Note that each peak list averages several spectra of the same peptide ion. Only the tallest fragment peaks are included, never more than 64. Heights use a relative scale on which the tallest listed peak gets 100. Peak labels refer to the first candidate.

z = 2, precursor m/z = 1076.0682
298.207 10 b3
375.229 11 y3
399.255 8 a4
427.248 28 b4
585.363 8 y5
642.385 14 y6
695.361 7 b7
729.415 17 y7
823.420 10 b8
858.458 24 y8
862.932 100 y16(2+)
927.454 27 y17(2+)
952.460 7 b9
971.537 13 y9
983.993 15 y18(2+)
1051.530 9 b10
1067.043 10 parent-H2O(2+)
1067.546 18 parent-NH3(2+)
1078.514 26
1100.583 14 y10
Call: AIIEPGNQEVEIESGPISLR
How sure: very high, 99%
Chemical formula: C93H155N25O33

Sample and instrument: The sample analysed here came from Zea mays. Peptides were fragmented with CID.